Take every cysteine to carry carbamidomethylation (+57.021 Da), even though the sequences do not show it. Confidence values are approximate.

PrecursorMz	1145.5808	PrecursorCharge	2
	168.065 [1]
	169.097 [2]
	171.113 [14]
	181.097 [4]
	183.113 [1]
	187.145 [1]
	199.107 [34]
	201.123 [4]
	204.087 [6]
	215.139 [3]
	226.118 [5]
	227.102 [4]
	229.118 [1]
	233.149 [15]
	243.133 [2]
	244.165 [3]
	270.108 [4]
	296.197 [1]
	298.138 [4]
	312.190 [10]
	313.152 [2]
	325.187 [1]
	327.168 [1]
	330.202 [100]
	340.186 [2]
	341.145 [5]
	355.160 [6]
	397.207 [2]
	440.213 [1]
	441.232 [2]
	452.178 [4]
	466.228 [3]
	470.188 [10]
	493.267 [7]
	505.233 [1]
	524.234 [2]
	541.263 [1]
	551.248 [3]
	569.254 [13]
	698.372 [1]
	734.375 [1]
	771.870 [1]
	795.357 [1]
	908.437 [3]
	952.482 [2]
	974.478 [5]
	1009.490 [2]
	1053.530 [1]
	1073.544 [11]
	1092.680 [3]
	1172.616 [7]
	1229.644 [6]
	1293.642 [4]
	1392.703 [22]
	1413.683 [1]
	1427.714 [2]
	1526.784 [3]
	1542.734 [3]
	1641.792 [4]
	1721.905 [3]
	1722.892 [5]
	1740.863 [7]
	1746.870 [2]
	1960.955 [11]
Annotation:
233.149 y2+
330.202 y3+
493.267 y4+
1721.905 y15+
440.213 b5+
569.254 b6+
795.357 b8+
908.437 b9+
1009.490 b10+
1413.683 b13+
1542.734 b14+
771.870 b14++
1641.792 b15+
1740.863 b16+
1960.955 b18+
215.139 y2-H2O+
312.190 y3-H2O+
952.482 y17-H2O++
551.248 b6-H2O+
541.263 a6+
169.097 int PA
171.113 int PT-CO
181.097 int PT-H2O
199.107 int PT
201.123 int EV-CO
226.118 int GPA
227.102 int EP
229.118 int EV
243.133 int EL
270.108 int DGP
298.138 int PAE
340.186 int PEL
341.145 int DGPA
355.160 int GPAE
441.232 int PELT
505.233 int EFEV
524.234 int PAEPE
698.372 int PELTKE
Suggested sequence: VDGPAEPELTKEFEVVGYPTL
Chance of being right: 99%
Other possibilities: none
PTMs: none | Intensity explained: 73% | Protein match: Protein disulfide-isomerase A2 (Pdia2, D3Z6P0) | Location: 103-123 | Taxon: Mus musculus | Measured neutral mass: 2289.147 Da

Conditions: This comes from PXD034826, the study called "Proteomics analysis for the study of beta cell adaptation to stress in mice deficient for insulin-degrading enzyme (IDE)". In terms of species, the sample is from Mus musculus. Sample details: strain: NOD; material: pancreatic islets. The digesting enzyme was trypsin. Recorded on timsTOF. Multiply charged fragments may be listed at their singly charged m/z, since the data were charge-deconvoluted.